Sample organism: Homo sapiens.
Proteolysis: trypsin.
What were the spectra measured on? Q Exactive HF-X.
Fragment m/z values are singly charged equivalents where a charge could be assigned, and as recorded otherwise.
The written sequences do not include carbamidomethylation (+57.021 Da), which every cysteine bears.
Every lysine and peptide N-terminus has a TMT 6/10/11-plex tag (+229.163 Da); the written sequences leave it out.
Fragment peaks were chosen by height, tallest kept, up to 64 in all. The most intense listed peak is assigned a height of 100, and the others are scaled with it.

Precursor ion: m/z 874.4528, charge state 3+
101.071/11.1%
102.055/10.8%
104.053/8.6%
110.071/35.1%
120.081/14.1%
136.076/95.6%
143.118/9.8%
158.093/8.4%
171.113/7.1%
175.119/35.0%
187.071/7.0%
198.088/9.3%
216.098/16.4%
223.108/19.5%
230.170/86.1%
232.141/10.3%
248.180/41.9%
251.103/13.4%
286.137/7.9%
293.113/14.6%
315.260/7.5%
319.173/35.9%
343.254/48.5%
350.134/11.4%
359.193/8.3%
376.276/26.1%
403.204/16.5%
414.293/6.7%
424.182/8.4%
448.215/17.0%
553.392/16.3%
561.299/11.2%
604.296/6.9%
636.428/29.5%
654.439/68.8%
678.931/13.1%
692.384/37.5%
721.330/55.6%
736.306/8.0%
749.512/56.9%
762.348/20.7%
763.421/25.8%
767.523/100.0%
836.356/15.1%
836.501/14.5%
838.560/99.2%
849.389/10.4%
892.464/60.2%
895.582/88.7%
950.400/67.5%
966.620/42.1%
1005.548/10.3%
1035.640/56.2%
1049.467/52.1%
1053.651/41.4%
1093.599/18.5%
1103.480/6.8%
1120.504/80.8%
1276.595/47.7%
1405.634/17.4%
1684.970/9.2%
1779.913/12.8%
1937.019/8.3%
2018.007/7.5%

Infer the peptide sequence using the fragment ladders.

A neutral mass of 2620.337 Da follows from the precursor at m/z 874.4528 with charge 3+.

y-ion series, C-terminus onward, starting at 19.018 (water plus a proton):
y1 175.119: +156.101 = R
y2 232.141: +57.022 = G
y3 319.173: +87.032 = S
y4 448.215: +129.042 = E
y5 561.299: +113.084 = L/I
y6 721.330: +160.031 = C(+57.02)
y7 836.356: +115.026 = D
y8 950.400: +114.044 = N
y9 1049.467: +99.067 = V
y10 1120.504: +71.037 = A
y 1276.595: +156.091 = a gap consistent with R, or G + V
y 1405.634: +129.039 = E
MH+ minus the last y ion: 1215.71 = a gap, not read here

b fragments, read from the N-terminus, starting with one proton (1.007):
b1 343.254: +342.247 = L/I with the terminal +229.16
b3 553.392: +210.138 = a gap consistent with L/I + P
b4 654.439: +101.047 = T
b5 767.523: +113.084 = L/I
b6 838.560: +71.037 = A
b7 895.582: +57.022 = G
b8 966.620: +71.038 = A
b9 1053.651: +87.031 = S

Given the precursor mass, the b ion at 1053.651 and the y ion at 1405.634 break bonds that are 163.07 apart: Y

These singly charged ions give only part of the sequence: L<210.138>TLAGASYE<156.091>AVNDCLESGR. I and L are not distinguished.

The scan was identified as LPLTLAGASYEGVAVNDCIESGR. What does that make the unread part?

PL accounts for the 210.138 gap (calc. 210.137).
GV accounts for the 156.091 gap (calc. 156.090).
Whole peptide: calculated 2620.337 Da, measured 2620.337.

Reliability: almost certain, 99%
Peak assignments: Imm-E at 102.055, Imm-Y at 136.076, int. VA-CO at 143.118, y(1)-NH3 at 158.093, int. VA at 171.113, y(1) at 175.119, int. EG at 187.071, y(4)-NH3++ at 216.098, int. SY-CO at 223.108, cleaved tag at 230.170, y(2) at 232.141, int. SY at 251.103, int. YE at 293.113, a(1) at 315.260, y(3) at 319.173, b(1) at 343.254, int. YEG at 350.134, y(4) at 448.215, b(3) at 553.392, y(5) at 561.299, b(4)-H2O at 636.428, b(4) at 654.439, y(6) at 721.330, b(5)-H2O at 749.512, b(5) at 767.523, y(7) at 836.356, b(6) at 838.560, b(7) at 895.582, y(8) at 950.400, b(8) at 966.620, b(9)-H2O at 1035.640, y(9) at 1049.467, b(9) at 1053.651, y(10)-NH3 at 1103.480, y(10) at 1120.504, y(12) at 1276.595, y(13) at 1405.634